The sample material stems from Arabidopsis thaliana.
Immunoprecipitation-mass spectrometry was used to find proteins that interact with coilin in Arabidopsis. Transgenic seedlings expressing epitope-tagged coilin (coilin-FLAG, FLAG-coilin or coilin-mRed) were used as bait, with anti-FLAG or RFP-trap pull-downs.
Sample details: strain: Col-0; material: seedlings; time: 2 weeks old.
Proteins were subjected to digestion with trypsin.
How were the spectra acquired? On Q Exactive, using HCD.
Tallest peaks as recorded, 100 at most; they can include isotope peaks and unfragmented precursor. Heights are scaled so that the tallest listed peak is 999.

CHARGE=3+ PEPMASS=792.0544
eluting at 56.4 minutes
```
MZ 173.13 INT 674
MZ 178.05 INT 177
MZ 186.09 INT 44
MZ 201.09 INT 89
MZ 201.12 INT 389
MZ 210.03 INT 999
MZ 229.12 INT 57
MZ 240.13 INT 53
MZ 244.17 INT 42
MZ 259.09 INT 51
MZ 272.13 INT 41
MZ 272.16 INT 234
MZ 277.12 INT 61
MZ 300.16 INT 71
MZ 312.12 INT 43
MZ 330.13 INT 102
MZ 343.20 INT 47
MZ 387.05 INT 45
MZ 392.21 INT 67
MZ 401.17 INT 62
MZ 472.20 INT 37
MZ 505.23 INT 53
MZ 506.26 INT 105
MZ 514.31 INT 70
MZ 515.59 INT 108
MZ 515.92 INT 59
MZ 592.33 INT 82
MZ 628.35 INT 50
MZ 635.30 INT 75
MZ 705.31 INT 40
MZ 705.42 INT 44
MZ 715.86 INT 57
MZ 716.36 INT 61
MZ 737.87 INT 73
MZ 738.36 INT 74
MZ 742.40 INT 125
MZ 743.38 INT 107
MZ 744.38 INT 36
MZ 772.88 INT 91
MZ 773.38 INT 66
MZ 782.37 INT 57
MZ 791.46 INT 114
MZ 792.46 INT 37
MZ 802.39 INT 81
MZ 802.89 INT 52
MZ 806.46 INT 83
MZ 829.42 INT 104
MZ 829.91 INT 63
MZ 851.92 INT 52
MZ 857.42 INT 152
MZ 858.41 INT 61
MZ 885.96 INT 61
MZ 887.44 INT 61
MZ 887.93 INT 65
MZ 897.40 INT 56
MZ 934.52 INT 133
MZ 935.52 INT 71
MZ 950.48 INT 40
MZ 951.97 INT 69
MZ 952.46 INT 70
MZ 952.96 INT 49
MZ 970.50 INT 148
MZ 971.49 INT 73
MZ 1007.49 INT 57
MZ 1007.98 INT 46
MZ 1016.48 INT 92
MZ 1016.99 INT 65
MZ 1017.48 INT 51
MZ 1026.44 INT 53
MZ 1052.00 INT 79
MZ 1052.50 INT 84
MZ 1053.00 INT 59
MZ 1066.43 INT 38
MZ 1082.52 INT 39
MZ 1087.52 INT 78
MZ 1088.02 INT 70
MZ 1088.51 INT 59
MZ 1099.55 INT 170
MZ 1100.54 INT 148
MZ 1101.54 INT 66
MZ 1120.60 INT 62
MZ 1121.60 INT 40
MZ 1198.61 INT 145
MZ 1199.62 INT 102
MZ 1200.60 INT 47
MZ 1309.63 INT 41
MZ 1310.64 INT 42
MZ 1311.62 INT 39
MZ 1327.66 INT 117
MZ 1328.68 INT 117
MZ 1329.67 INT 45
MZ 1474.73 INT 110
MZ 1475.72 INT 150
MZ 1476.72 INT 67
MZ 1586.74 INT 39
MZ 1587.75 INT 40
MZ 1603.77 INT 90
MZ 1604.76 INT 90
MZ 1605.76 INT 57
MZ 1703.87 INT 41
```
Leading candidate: SLAAEEAVEFEVEIDNNNRPK
Conf.: 0.99
Lower-ranked matches: none found
Modifications: none
Elemental formula: C101H160N28O38
Theoretical neutral mass: 2373.1448 Da
Explained intensity: 52%
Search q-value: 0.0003
Precursor neutral mass: 2373.141 Da
Labelled peaks: a2 (173.13), b2 (201.12), b3 (272.16), y9 (1099.55), y7 (857.42), y12 M+1 (1475.72), y8 (970.50), y10 (1198.61), y6 (742.40), y11 (1327.66), y12 (1474.73), int. AEE (330.13), y10 M+1 (1199.62), y17^2+ (1016.48), y13 M+1 (1604.76), y13 (1603.77), int. AE (201.09), y18^2+ M+1 (1052.50), y13^2+ (802.39), y18^2+ (1052.00), y19^2+ (1087.52), y12^2+ (737.87), int. EAV (300.16), y4 (514.31), y19^2+ M+1 (1088.02), y16^2+ (951.97), y12 M+2 (1476.72), y17^2+ M+1 (1016.99), int. AAEE (401.17), int. EF (277.12), y15^2+ (887.44), y7 M+1 (858.41), y18^2+ M+2 (1053.00), y13 M+2 (1605.76), int. VE (229.12), int. VEFE (505.23), y13^2+ M+1 (802.89), y14^2+ (851.92), int. EE (259.09), y17^2+ M+2 (1017.48), y5 (628.35), b4 (343.20), int. AEE-H2O (312.12), y11-NH3 (1310.64), y2 (244.17), y13-NH3 M+1 (1587.75), y9-NH3 (1082.52), y13-NH3 (1586.74)
Further peaks fit a co-eluting peptide: MRLEKEIETYHNLLEGGQEDFESSGAGK (4+, m/z 792.63): y6 (506.26), y7 (635.30), y8 (782.37), y9 (897.40), y10 (1026.44)